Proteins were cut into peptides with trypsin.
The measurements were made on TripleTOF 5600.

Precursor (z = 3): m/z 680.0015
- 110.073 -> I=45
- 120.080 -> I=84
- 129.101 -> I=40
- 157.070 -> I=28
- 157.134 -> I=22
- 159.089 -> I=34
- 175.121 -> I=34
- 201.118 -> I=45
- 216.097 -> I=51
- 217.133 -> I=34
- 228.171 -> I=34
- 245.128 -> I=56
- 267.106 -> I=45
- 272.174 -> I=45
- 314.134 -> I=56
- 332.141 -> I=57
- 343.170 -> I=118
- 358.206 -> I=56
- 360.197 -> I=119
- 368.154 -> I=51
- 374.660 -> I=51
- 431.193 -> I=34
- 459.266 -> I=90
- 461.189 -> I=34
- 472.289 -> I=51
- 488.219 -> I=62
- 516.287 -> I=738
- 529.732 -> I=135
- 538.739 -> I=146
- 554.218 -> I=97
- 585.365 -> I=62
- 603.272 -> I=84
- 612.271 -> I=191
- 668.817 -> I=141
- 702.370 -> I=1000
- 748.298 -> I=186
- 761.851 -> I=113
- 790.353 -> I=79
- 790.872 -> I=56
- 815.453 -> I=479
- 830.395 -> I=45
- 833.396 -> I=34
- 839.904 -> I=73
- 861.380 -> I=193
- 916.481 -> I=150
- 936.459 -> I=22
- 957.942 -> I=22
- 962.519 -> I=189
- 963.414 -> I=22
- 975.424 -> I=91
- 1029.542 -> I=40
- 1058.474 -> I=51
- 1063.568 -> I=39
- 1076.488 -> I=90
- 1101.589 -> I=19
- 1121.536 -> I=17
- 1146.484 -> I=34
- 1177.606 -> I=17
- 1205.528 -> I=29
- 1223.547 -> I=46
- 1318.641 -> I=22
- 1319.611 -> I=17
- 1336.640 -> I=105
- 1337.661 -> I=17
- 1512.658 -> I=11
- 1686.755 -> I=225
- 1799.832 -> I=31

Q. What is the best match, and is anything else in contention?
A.
1) GHHETADINTFLWGVANR (high)

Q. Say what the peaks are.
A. 110.073 = H immonium; 120.080 = F immonium; 159.089 = W immonium; 175.121 = y(1); 216.097 = internal-NT; 267.106 = internal-HE; 314.134 = b(3)-H2O; 332.141 = b(3); 343.170 = y(3)-NH3; 360.197 = y(3); 368.154 = internal-HET; 374.660 = b(7)++; 431.193 = b(8)++; 459.266 = y(4); 461.189 = b(4); 488.219 = b(9)++; 516.287 = y(5); 529.732 = b(10)-H2O++; 538.739 = b(10)++; 603.272 = b(11)-H2O++; 612.271 = b(11)++; 668.817 = b(12)++; 702.370 = y(6); 748.298 = b(7); 761.851 = b(13)++; 790.353 = b(14)++; 815.453 = y(7); 839.904 = b(15)++; 861.380 = b(8); 962.519 = y(8); 975.424 = b(9); 1058.474 = b(10)-H2O; 1063.568 = y(9); 1076.488 = b(10); 1177.606 = y(10); 1205.528 = b(11)-H2O; 1223.547 = b(11); 1318.641 = b(12)-H2O; 1319.611 = b(12)-NH3; 1336.640 = b(12)

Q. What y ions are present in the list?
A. y1, y3, y4, y5, y6, y7, y8, y9 and y10.

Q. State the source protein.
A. Glutamine synthetase cytosolic isozyme 1-1 (GLN1-1, Q56WN1), residues 294 to 311; it is shared, with other genes numbering 5.